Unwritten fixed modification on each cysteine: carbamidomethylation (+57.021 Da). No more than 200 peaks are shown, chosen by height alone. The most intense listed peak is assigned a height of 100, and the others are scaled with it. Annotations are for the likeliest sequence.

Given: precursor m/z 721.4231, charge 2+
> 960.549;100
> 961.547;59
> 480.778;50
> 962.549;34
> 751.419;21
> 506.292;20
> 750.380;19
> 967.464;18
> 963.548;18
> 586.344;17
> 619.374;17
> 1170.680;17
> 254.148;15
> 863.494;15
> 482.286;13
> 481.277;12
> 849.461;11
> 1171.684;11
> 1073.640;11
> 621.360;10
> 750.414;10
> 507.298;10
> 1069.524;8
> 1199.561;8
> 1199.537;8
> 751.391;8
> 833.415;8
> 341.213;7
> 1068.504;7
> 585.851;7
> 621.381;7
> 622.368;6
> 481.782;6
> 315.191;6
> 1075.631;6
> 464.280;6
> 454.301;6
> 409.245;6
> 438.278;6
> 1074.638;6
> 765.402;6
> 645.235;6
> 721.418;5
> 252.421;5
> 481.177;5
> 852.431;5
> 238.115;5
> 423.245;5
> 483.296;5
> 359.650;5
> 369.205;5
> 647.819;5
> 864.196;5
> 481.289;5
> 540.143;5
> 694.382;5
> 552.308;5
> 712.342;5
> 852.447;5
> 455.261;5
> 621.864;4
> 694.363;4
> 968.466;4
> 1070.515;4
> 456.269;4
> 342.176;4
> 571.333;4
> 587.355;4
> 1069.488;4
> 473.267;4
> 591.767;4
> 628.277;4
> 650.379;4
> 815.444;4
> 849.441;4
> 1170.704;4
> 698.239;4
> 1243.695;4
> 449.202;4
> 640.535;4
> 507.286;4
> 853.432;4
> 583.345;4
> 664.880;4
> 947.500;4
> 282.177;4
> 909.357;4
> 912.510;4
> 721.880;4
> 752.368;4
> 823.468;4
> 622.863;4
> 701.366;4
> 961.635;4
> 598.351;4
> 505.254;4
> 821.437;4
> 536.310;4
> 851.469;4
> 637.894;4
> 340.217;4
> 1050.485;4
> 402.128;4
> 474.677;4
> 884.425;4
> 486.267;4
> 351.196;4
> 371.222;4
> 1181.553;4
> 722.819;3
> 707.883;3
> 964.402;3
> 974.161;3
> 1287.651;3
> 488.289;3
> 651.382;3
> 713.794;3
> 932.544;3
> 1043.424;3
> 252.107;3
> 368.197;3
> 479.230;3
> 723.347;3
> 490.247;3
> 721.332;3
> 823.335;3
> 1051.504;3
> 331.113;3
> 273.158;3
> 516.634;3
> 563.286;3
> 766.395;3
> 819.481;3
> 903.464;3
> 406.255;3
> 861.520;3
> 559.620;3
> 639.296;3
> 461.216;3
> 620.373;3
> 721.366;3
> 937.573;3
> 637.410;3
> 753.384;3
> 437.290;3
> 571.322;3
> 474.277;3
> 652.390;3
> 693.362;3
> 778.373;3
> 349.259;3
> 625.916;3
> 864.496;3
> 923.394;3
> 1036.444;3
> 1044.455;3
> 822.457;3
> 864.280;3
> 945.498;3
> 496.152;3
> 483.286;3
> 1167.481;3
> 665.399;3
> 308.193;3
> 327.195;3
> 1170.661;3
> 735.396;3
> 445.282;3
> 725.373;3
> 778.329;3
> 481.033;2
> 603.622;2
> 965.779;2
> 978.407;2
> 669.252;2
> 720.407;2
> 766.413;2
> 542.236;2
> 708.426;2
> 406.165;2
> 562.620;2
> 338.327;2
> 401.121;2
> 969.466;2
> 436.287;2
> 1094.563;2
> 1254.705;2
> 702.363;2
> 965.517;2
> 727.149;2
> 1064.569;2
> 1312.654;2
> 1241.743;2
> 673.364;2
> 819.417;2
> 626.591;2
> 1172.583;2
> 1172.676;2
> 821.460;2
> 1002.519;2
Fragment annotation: 438.278 is b5; 474.277 is y9^2; 863.494 is b10; 864.496 is b10 isotope; 960.549 is b11; 961.547 is b11 isotope; 962.549 is b11 2nd isotope; 963.548 is b11 3rd isotope; 1073.640 is b12; 1074.638 is b12 isotope; 1075.631 is y11; 1170.680 is b13; 1171.684 is b13 isotope; 1243.695 is y13
Candidates:
- VVPAAGTVPAPLPPR 95%
Modifications: none
Calculated mass: 1440.8453 Da
Mass error: -9.5 ppm
Bonds covered: 8 of 14
Observed mass: 1440.832 Da
Further peaks fit a co-eluting peptide: NLHNITGVLMTDSDFVSAVK [z=3] - 693.362 is b6; 849.461 is b8; 852.447 is y8; 967.464 is y9; 1199.561 is y11

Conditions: Recorded for this sample: organism: Macaca fascicularis; material: sperm. Enzyme used for proteolysis: trypsin. Mass spectrometer used: timsTOF Pro.